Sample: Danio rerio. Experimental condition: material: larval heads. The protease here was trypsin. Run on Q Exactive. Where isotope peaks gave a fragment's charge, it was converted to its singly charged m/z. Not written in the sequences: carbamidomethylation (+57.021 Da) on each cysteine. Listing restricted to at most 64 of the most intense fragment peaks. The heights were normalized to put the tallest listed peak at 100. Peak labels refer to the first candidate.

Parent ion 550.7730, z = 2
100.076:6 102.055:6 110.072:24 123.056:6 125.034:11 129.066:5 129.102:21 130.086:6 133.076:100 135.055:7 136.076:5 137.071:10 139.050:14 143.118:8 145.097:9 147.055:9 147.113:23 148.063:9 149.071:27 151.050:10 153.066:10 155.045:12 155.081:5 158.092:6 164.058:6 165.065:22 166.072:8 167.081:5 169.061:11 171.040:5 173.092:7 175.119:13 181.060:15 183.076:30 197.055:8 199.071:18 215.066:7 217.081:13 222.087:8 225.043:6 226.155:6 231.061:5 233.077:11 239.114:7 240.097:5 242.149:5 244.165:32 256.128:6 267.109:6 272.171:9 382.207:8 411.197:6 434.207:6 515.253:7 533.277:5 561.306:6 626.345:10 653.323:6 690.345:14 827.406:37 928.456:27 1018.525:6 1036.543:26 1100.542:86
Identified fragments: 147.11 -> y1, 244.17 -> y2, 561.31 -> y5, 690.35 -> y6, 827.41 -> y7, 928.46 -> y8, 515.25 -> y9(2+), 173.09 -> b2, 411.20 -> b4, 653.32 -> b6, 129.10 -> y1-H2O, 130.09 -> y1-NH3, 226.16 -> y2-H2O, 626.35 -> y6-CH4SO, 155.08 -> b2-H2O, 256.13 -> b3-H2O, 145.10 -> a2, 1100.54 -> p, 102.06 -> immonium E, 110.07 -> immonium H
Likeliest peptide: ATTHEIM[Oxidation]GPK
Chance of being right: 0.65
Runners-up: ATTHEVM[Oxidation]APK, probability 0.25
The fragments do not clearly separate these candidates.
Measured neutral mass: 1099.531 Da